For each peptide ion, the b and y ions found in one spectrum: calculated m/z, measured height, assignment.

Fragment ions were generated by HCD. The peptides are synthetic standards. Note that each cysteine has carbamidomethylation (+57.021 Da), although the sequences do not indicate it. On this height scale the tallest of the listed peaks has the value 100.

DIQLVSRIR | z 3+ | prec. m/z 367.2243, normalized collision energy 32
175.119 60 y(1)
229.118 8 b(2)
266.172 10 y(4)++
288.203 12 y(2)
315.706 27 y(5)++
372.248 58 y(6)++
436.277 100 y(7)++
492.819 2 y(8)++
531.336 10 y(4)
630.405 15 y(5)
743.489 6 y(6)

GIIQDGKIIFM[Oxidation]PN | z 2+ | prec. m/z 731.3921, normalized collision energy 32
133.061 9 y(1)
171.113 11 b(2)
230.114 100 y(2)
284.197 6 b(3)
377.149 9 y(3)
412.255 2 b(4)
524.217 1 y(4)
584.304 1 b(6)
712.399 3 b(7)
825.483 8 b(8)
935.502 3 y(8)
938.567 6 b(9)
1050.529 4 y(9)
1085.635 4 b(10)
1178.587 3 y(10)
1232.671 5 b(11)

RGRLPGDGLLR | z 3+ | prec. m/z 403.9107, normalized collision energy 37
175.119 100 y(1)
185.619 37 b(3)++
214.130 8 b(2)
242.161 2 b(4)++
288.203 22 y(2)
319.198 3 b(6)++
364.208 11 y(7)++
370.231 4 b(3)
376.712 67 b(7)++
401.287 6 y(3)
405.222 57 b(8)++
458.309 88 y(4)
461.764 25 b(9)++
518.307 6 b(10)++
527.312 21 y(10)++
573.336 24 y(5)
630.357 51 y(6)
637.389 1 b(6)
727.410 35 y(7)
809.438 3 b(8)
840.494 5 y(8)
922.522 1 b(9)

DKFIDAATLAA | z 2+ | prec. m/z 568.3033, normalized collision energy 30
161.092 90 y(2)
244.129 10 b(2)
274.176 9 y(3)
345.676 2 b(6)++
375.224 4 y(4)
381.195 8 b(7)++
391.198 7 b(3)
431.719 23 b(8)++
504.282 20 b(4)
619.309 18 b(5)
690.346 16 b(6)
761.383 39 b(7)
862.430 100 b(8)
975.515 36 b(9)
1046.552 3 b(10)

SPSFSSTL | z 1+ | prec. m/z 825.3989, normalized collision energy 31
185.092 99 b(2)
233.150 39 y(2)
272.124 100 b(3)
320.182 19 y(3)
419.193 93 b(4)
506.225 90 b(5)
554.282 19 y(5)
738.367 25 y(7)

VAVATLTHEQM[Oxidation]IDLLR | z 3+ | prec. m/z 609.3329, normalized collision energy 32
171.113 100 b(2)
175.119 26 y(1)
270.181 18 b(3)
288.203 10 y(2)
341.218 4 b(4)
401.287 27 y(3)
516.314 12 y(4)
585.800 34 y(9)++
599.300 3 b(11)++
629.398 10 y(5)
636.324 28 y(10)++
692.866 15 y(11)++
743.390 46 y(12)++
769.898 16 b(14)++
776.433 6 y(6)
778.909 78 y(13)++
828.443 55 y(14)++
863.961 26 y(15)++
904.492 14 y(7)
1033.535 21 y(8)
1170.594 13 y(9)
1197.593 2 b(11)
1271.641 7 y(10)

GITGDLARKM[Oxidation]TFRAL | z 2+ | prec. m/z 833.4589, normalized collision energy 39
132.102 8 y(1)
171.113 83 b(2)
203.139 17 y(2)
272.160 33 b(3)
359.240 8 y(3)
444.209 17 b(5)
506.309 100 y(4)
607.356 50 y(5)
611.858 25 y(10)++
628.330 17 b(7)
784.431 50 b(8)
912.526 25 b(9)

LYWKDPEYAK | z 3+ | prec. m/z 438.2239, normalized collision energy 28
147.113 5 y(1)
218.150 3 y(2)
277.155 4 b(2)
304.158 4 y(5)++
381.213 17 y(3)
425.719 11 y(7)++
510.256 9 y(4)
518.759 35 y(8)++
600.290 100 y(9)++
607.309 32 y(5)
722.336 21 y(6)
850.430 21 y(7)
932.451 3 b(7)
1036.510 3 y(8)

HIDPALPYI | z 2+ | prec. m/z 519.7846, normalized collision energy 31
132.102 11 y(1)
251.150 19 b(2)
295.165 20 y(2)
324.179 2 b(6)++
366.177 27 b(3)
372.706 1 b(7)++
392.218 41 y(3)
463.230 3 b(4)
505.302 2 y(4)
534.267 42 b(5)
647.351 100 b(6)
744.404 1 b(7)
907.467 9 b(8)